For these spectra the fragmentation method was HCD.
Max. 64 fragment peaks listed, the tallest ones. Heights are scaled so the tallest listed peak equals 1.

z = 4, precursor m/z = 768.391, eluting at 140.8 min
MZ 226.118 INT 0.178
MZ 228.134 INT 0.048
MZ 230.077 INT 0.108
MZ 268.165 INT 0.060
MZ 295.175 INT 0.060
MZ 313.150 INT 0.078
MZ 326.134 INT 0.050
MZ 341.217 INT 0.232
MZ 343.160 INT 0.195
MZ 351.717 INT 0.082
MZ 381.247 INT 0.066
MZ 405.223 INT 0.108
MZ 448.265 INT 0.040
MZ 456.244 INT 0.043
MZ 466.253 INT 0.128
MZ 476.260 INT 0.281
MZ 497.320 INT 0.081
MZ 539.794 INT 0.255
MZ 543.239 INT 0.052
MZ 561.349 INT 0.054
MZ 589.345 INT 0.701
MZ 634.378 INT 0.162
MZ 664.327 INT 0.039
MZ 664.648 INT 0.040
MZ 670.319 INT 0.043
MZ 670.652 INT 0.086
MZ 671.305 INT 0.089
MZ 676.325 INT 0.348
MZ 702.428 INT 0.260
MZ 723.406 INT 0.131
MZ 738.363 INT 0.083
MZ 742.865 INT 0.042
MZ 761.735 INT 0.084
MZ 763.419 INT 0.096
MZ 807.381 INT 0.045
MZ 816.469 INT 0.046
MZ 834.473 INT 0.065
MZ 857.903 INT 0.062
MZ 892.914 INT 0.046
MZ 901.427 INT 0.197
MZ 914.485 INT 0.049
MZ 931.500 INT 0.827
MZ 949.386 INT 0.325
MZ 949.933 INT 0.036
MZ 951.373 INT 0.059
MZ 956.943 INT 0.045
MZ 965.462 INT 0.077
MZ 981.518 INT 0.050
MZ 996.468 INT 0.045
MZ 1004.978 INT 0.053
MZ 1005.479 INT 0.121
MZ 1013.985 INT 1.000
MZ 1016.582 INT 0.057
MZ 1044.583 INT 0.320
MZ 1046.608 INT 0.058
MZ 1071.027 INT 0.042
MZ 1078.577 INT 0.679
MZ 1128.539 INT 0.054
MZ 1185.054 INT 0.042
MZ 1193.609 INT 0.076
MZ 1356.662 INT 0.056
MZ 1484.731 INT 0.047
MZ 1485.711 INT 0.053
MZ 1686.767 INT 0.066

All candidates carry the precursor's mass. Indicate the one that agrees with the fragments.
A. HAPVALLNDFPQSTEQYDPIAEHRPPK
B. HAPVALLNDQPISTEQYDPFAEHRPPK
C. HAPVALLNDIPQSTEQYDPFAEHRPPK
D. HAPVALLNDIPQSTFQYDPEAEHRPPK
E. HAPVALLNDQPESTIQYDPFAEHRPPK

C, peptide HAPVALLNDIPQSTEQYDPFAEHRPPK.

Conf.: 99%
Fragment assignments: 226.118 = PQ internal, 228.134 = LN internal, 230.077 = ND internal, 268.165 = APV internal, 295.175 = b6^2, 313.150 = PQS internal, 341.217 = y3, 343.160 = LND internal, 351.717 = b7^2, 381.247 = PVAL internal, 405.223 = b4, 448.265 = a5, 456.244 = LLND internal, 466.253 = b9^2, 476.260 = b5, 497.320 = y4, 539.794 = y9^2, 543.239 = PQSTE internal, 561.349 = a6, 589.345 = b6, 634.378 = y5, 670.319 = y11-NH3^2, 676.325 = y17^3, 702.428 = b7, 738.363 = PFAEHR internal, 742.865 = y12^2, 763.419 = y6, 807.381 = y13^2, 816.469 = b8, 857.903 = y14^2, 892.914 = y15-NH3^2, 901.427 = y15^2, 931.500 = b9, 956.943 = y16-NH3^2, 965.462 = y16^2, 981.518 = y8, 1004.978 = y17-H2O^2, 1005.479 = y17-NH3^2, 1013.985 = y17^2, 1016.582 = a10, 1044.583 = b10, 1078.577 = y9, 1185.054 = y20^2, 1193.609 = y10, 1356.662 = y11, 1484.731 = y12